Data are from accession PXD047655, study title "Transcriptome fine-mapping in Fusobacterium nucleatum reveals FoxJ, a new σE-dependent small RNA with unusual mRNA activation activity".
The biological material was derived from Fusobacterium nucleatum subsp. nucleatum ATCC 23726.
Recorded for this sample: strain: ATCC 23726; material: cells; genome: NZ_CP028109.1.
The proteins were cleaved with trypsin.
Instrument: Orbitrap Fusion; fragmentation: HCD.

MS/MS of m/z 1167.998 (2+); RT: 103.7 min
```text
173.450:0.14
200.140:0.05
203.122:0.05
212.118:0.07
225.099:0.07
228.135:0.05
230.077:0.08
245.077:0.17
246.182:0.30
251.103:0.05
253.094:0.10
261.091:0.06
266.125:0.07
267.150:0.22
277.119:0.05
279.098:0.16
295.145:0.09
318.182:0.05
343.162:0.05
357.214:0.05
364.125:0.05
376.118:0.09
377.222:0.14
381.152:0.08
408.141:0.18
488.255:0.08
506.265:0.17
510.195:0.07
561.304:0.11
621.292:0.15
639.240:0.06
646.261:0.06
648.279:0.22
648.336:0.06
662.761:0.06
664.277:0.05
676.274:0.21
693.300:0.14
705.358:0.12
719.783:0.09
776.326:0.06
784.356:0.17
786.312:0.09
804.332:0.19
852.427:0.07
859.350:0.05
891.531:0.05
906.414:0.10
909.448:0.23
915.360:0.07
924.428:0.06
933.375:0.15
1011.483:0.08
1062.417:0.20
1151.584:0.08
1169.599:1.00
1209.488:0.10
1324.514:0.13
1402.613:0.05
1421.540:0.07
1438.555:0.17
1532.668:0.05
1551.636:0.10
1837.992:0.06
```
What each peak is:
- y2+ +VK, 246.182
- y3+ +M, 377.222
- y4+ +E, 506.265
- y5+ +D, 621.292
- y6+ +Y, 784.356
- y8+ +NI, 1011.483
- y11+ +EFD, 1402.613
- b2+ +FF, 295.145
- b5+ +EDH, 676.274
- b6+ +Q, 804.332
- b7+ +E, 933.375
- b8+ +E, 1062.417
- b9+ +F, 1209.488
- b10+ +D, 1324.514
- b10++, 662.761
- b11+ +N, 1438.555
- b11++, 719.783
- b12+ +I, 1551.636
- b12++, 776.326
- y4-H2O+, 488.255
- y11-NH3++, 693.300
- b11-NH3+, 1421.540
- a2+, 267.150
- a5+, 648.279
- int. NI-CO, 200.140
- int. DH-CO, 225.099
- int. NI, 228.135
- int. DN, 230.077
- int. ED, 245.077
- int. YD-CO, 251.103
- int. DH, 253.094
- int. EM, 261.091
- int. HQ, 266.125
- int. FE, 277.119
- int. YD, 279.098
- int. DNI, 343.162
- int. DEM, 376.118
- int. DHQ, 381.152
- int. YDE, 408.141
- int. EDHQ, 510.195
Leading candidate: FFEDHQEEFDNIYDEMVK 0.99
Elemental formula: C105H143N23O36S
Explained intensity: 63%
Cleavages seen: 13 of 17
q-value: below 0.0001
Protein match: Oligoendopeptidase, M3 family (HMPREF0397_0887, D5RCF2)
Position in protein: 183-200
Protein's organism: Fusobacterium nucleatum
Observed mass: 2333.981 Da
Order not fixed by the main ion series: E3-H5, V17-K18